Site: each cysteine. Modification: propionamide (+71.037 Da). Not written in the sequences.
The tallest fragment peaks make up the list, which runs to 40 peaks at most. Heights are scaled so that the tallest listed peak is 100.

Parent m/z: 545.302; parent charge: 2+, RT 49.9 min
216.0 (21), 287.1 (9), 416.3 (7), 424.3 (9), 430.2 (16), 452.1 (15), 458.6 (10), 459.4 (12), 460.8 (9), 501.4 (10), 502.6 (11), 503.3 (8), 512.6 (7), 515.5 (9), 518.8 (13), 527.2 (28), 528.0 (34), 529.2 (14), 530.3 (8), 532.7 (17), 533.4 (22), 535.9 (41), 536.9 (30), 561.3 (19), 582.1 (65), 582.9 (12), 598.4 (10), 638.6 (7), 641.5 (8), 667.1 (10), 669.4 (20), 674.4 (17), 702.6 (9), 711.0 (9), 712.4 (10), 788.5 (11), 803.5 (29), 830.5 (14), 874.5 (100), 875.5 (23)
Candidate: SQAEIMGLLK, probability 0.99
Modified residues: none
Calculated mass: 1088.5900 Da
Bonds covered: 6 of 9
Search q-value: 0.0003
Measured neutral mass: 1088.589 Da
Identified fragments: 216.0: b2, 287.1: b3, 416.3: b4, 430.2: y4, 529.2: b5, 535.9: precursor-H2O^2, 561.3: y5, 674.4: y6, 803.5: y7, 830.5: b8, 874.5: y8, 875.5: y8+i

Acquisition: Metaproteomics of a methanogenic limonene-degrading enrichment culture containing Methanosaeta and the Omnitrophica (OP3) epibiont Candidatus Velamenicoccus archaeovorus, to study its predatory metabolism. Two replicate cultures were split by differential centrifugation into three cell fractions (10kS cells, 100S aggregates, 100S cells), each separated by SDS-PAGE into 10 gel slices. Digest: trypsin. Fragment spectra were generated by CID and measured on LTQ Orbitrap Velos. Fragments were measured at unit resolution, so match them within 0.5 m/z.